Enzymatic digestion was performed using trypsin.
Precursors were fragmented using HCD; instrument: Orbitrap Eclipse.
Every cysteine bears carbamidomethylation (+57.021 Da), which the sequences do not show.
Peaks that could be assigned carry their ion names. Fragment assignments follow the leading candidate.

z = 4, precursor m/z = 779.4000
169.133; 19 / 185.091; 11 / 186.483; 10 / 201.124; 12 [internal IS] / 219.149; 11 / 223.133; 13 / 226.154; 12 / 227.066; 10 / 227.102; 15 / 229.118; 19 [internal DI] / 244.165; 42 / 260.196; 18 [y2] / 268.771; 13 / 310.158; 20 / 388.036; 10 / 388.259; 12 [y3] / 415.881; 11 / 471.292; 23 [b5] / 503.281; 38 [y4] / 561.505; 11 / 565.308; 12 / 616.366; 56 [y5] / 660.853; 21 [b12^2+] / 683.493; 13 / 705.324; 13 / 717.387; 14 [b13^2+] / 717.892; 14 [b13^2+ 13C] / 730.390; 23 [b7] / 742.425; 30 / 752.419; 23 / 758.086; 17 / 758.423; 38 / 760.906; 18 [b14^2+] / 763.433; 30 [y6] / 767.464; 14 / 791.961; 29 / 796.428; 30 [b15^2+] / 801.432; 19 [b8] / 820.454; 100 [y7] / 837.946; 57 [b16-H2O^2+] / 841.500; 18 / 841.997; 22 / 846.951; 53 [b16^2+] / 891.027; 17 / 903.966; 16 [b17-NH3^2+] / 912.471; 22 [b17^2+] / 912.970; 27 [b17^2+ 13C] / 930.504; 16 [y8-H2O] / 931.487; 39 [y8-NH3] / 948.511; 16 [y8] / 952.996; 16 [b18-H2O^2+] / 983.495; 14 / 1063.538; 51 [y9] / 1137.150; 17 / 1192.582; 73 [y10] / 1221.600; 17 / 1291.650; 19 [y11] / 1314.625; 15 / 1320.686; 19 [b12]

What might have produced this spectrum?
KTAAVCVAKLYDISATMVEDQGFLDQLK
Estimated confidence: 99%

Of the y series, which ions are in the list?
y2, y3, y4, y5, y6, y7, y8, y9, y10 and y11.